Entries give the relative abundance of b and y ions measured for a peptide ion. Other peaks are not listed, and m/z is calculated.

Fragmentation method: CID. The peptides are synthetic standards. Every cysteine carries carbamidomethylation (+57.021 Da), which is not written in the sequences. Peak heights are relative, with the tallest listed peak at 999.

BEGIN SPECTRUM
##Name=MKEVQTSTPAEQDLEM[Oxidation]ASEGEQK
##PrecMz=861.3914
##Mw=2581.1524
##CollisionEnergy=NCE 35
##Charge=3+
m/z	rel_int	assignment
275.17	30	y_2+
389.19	10	b_3+
404.21	40	y_3+
448.19	20	y_8++
461.24	260	y_4+
488.25	50	b_4+
512.72	40	y_9++
569.26	60	y_10++
590.28	160	y_5+
601.79	30	b_11++
616.31	80	b_5+
626.77	20	y_11++
665.82	70	b_12++
677.31	400	y_6+
690.80	60	y_12++
717.36	90	b_6+
723.33	150	b_13++
748.35	330	y_7+
755.32	70	y_13++
779.87	110	b_14++
790.84	30	y_14++
804.39	140	b_7+
839.37	999	y_15++
844.40	340	b_15++
889.89	140	y_16++
895.38	340	y_8+
905.44	390	b_8+
917.91	140	b_16++
933.41	70	y_17++
953.43	130	b_17++
983.93	160	y_18++
996.95	100	b_18++
1002.49	30	b_9+
1024.43	310	y_9+
1047.96	40	y_19++
1061.47	200	b_19++
1073.53	90	b_10+
1089.98	60	b_20++
1097.49	20	y_20++
1137.51	140	y_10+
1154.50	200	b_21++
1162.02	10	y_21++
1202.57	90	b_11+
1218.53	150	b_22++
1252.54	110	y_11+
1330.63	30	b_12+
1380.59	30	y_12+
1445.66	30	b_13+
1509.64	10	y_13+
1558.74	20	b_14+
1687.78	20	b_15+
END SPECTRUM

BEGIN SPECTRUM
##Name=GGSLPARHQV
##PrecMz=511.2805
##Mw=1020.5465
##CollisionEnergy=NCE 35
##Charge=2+
m/z	rel_int	assignment
202.08	60	b_3+
246.14	40	y_2+
315.17	50	b_4+
354.20	430	y_6++
383.20	40	y_3+
388.71	30	b_8++
410.74	110	y_7++
412.22	10	b_5+
452.74	759	b_9++
454.26	80	y_8++
482.77	20	y_9++
483.26	20	b_6+
539.30	30	y_4+
610.34	40	y_5+
639.36	80	b_7+
707.39	999	y_6+
776.42	220	b_8+
END SPECTRUM

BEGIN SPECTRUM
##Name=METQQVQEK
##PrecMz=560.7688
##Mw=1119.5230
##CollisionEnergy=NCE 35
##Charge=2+
m/z	rel_int	assignment
261.09	450	b_2+
276.16	110	y_2+
362.14	90	b_3+
380.20	10	y_6++
404.21	300	y_3+
430.73	300	y_7++
490.20	80	b_4+
495.25	50	y_8++
503.28	270	y_4+
618.26	120	b_5+
631.34	290	y_5+
717.32	200	b_6+
759.40	210	y_6+
845.38	110	b_7+
860.45	999	y_7+
974.42	60	b_8+
989.49	90	y_8+
END SPECTRUM

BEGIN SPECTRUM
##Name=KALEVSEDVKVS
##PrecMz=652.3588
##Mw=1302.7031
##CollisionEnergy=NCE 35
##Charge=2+
m/z	rel_int	assignment
205.12	20	y_2+
313.22	20	b_3+
333.21	60	y_3+
432.28	180	y_4+
442.27	50	b_4+
486.26	20	b_9++
496.25	20	y_9++
541.33	150	b_5+
547.31	50	y_5+
550.30	100	b_10++
552.79	40	y_10++
588.31	40	y_11++
599.84	999	b_11++
628.37	40	b_6+
676.35	10	y_6+
757.41	60	b_7+
763.38	90	y_7+
862.45	80	y_8+
872.44	430	b_8+
971.50	549	b_9+
991.49	60	y_9+
1099.60	220	b_10+
1104.58	60	y_10+
1175.62	90	y_11+
END SPECTRUM

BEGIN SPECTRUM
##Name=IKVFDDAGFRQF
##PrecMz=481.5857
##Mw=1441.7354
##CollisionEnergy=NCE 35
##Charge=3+
m/z	rel_int	assignment
166.09	80	y_1+
242.19	40	b_2+
294.14	30	y_2+
299.16	210	y_4++
302.18	60	b_5++
327.67	629	y_5++
341.25	30	b_3+
359.69	90	b_6++
363.19	190	y_6++
395.21	470	b_7++
420.70	60	y_7++
423.72	360	b_8++
450.25	559	y_3+
488.32	50	b_4+
497.26	90	b_9++
551.75	40	y_9++
575.31	110	b_10++
597.31	390	y_4+
601.29	130	y_10++
603.35	80	b_5+
639.34	679	b_11++
654.34	999	y_5+
665.33	100	y_11++
718.38	160	b_6+
725.37	40	y_6+
789.41	320	b_7+
846.44	120	b_8+
END SPECTRUM

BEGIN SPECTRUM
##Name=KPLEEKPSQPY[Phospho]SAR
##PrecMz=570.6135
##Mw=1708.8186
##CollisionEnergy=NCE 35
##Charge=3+
m/z	rel_int	assignment
175.12	10	y_1+
226.15	50	b_2+
333.19	20	y_3+
337.14	280	y_5++
339.24	30	b_3+
401.17	10	y_6++
444.68	10	y_7++
455.26	30	b_8++
468.28	20	b_4+
493.21	180	y_8++
519.28	150	b_9++
557.26	80	y_9++
576.22	30	y_4+
597.32	100	b_5+
621.78	30	y_10++
673.27	729	y_5+
686.30	170	y_11++
725.42	80	b_6+
732.84	10	b_12++
742.84	480	y_12++
768.36	50	b_13++
791.37	999	y_13++
888.36	30	y_7+
909.50	50	b_8+
985.41	160	y_8+
1037.56	50	b_9+
1113.51	10	y_9+
END SPECTRUM

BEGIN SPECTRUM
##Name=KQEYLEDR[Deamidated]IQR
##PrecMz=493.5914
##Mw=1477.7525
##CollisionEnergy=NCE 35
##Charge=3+
m/z	rel_int	assignment
175.12	410	y_1+
208.63	90	y_3++
257.16	50	b_2+
275.14	50	b_4++
287.18	150	y_4++
303.18	949	y_2+
331.68	180	b_5++
344.69	350	y_5++
386.20	210	b_3+
396.20	370	b_6++
409.21	260	y_6++
416.26	999	y_3+
453.71	260	b_7++
465.75	390	y_7++
532.26	629	b_8++
547.29	160	y_8++
549.27	380	b_4+
573.35	150	y_4+
588.80	400	b_9++
611.81	260	y_9++
652.83	849	b_10++
662.35	669	b_5+
675.84	430	y_10++
688.37	270	y_5+
791.39	330	b_6+
817.42	90	y_6+
906.42	90	b_7+
1063.51	40	b_8+
END SPECTRUM

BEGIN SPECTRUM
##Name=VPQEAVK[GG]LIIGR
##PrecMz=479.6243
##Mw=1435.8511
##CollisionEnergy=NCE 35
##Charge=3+
m/z	rel_int	assignment
173.12	10	y_3++
175.12	50	y_1+
197.13	40	b_2+
229.66	30	y_4++
232.14	190	y_2+
286.20	30	y_5++
325.19	20	b_3+
345.22	909	y_3+
407.27	490	y_6++
433.74	170	b_7++
454.23	70	b_4+
456.80	100	y_7++
458.31	879	y_4+
490.28	40	b_8++
492.32	60	y_8++
525.27	340	b_5+
546.82	200	b_9++
556.84	390	y_9++
571.39	689	y_5+
603.37	70	b_10++
620.87	60	y_10++
624.34	999	b_6+
669.40	170	y_11++
813.53	30	y_6+
866.47	60	b_7+
979.56	30	b_8+
END SPECTRUM

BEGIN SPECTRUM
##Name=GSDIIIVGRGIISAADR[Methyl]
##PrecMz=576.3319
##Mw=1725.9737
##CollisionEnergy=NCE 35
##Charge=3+
m/z	rel_int	assignment
189.13	50	y_1+
260.09	20	b_3+
267.14	40	y_5++
304.16	70	y_2+
323.68	300	y_6++
373.17	110	b_4+
375.20	350	y_3+
408.73	20	y_8++
446.24	350	y_4+
456.27	220	b_9++
484.78	110	b_10++
486.26	250	b_5+
515.29	350	y_10++
533.27	719	y_5+
541.32	909	b_11++
564.83	380	y_11++
597.86	799	b_12++
599.34	110	b_6+
621.37	470	y_12++
641.38	410	b_13++
646.35	999	y_6+
676.90	90	b_14++
677.91	490	y_13++
698.41	170	b_7+
712.42	150	b_15++
734.45	390	y_14++
755.43	110	b_8+
759.44	30	y_7+
769.93	10	b_16++
791.97	80	y_15++
816.46	110	y_8+
835.48	10	y_16++
911.53	30	b_9+
968.55	150	b_10+
1081.64	210	b_11+
END SPECTRUM